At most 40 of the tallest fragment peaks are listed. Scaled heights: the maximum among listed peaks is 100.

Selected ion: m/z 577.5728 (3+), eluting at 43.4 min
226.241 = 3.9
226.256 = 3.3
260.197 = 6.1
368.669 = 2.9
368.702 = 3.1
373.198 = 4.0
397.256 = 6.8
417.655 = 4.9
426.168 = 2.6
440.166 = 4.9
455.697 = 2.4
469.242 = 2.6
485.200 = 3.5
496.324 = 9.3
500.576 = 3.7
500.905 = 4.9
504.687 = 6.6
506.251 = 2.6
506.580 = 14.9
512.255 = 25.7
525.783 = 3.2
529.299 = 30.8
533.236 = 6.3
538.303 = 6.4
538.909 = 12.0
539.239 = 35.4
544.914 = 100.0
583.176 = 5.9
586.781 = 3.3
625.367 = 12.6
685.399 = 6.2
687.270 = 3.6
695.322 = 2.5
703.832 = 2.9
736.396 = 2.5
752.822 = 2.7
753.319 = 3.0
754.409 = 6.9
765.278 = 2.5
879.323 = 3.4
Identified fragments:
- y2 +LK, 260.197
- y3 +H, 397.256
- y4 +V, 496.324
- y5 +E, 625.367
- y6 +E, 754.409
- b5, 583.176
- y6-H2O, 736.396
- y6-H2O++, 368.702
- y8-H3PO4++, 469.242
- y9-H3PO4++, 525.783
- y13-H3PO4++, 752.822
- b5-H3PO4, 485.200
- b7-H3PO4, 765.278
- b8-H3PO4, 879.323
- b8-H3PO4++, 440.166
- b9-H3PO4++, 504.687
- b12-H3PO4++, 687.270
- prec-H3PO4+++, 544.914
- y13-H3PO4++ isotope, 753.319
Best match: KGDS[Phospho]DLS[Phospho]NEEVHLK
Chance of being right: 99%
Alternative assignments: n/a
Elemental formula: C65H109N19O32P2; Calculated monoisotopic mass: 1729.6961 Da; Intensity explained: 51%; Backbone bonds with an ion: 6 of 13; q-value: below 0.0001; Precursor neutral mass: 1729.697 Da; Residues the ladder does not order: K1-D5, L6-N8, L13-K14

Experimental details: Species of origin: Arabidopsis thaliana. Recorded for this sample: strain: Col-0; genotype: wild type; material: root; treatment: abscisic acid (ABA); dose: 50 µM; time: 0 min; extract: phosphopeptide enrichment (HAMMOC). The digestion used trypsin. These are HCD spectra acquired on Q Exactive.